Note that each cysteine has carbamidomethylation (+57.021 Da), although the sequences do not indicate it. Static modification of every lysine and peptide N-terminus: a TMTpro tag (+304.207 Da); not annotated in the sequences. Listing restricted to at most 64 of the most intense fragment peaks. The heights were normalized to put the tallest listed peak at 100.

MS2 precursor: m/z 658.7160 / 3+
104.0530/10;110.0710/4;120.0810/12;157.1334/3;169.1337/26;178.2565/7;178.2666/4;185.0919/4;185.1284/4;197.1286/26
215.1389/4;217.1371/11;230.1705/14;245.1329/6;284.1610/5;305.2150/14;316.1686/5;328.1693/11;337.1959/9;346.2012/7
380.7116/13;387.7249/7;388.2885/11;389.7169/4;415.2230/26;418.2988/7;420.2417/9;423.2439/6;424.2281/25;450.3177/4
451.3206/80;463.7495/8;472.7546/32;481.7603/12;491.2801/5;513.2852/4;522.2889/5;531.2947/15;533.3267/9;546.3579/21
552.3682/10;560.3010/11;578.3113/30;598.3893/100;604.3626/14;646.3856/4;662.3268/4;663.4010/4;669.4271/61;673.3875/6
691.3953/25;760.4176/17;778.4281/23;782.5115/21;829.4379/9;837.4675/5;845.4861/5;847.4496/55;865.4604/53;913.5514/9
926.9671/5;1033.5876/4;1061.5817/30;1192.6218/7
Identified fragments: y1 +K 451.3206, y2 +F 598.3893, y3 +A 669.4271, y4 +L 782.5115, y5 +M 913.5514, b1 +D 420.2417, b2 +A 491.2801, b3 +S 578.3113, b4 +L 691.3953, b5 +S 778.4281, b6 +S 865.4604, b8 +PV 1061.5817, b9 +M 1192.6218, b3-H2O 560.3010, b4-H2O 673.3875, b5-H2O 760.4176, b6-H2O 847.4496, a4 663.4010, a6 837.4675, a8 1033.5876, LA-CO internal 157.1334, PV-CO internal 169.1337, SP internal 185.0919, LA internal 185.1284, PV internal 197.1286, ML-CO internal 217.1371, ML internal 245.1329, SPV internal 284.1610, MLA internal 316.1686, PVM internal 328.1693, imm(M) 104.0530, imm(F) 120.0810, whole tag 305.2150
Sequence: DASLSSPVMLAFK
Estimated probability: 0.99
Modifications: only the fixed ones; Calculated mass: 1973.1153 Da; Explained intensity: 69%; Bond coverage: 11 of 12; Protein: Translin-associated protein X (Tsnax, Q9QZE7); Residues: 28-40; Organism: Mus musculus; Order taken from the database: P7-V8

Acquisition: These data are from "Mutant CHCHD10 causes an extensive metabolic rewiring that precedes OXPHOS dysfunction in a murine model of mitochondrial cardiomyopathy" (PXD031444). The biological source of the sample is Mus musculus. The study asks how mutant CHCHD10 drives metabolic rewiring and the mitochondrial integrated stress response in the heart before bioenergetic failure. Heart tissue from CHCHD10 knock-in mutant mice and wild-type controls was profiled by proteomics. Experimental condition: material: heart. Peptides were generated by digestion with trypsin. Mass spectrometer: Orbitrap Fusion Lumos. Fragmentation method: HCD.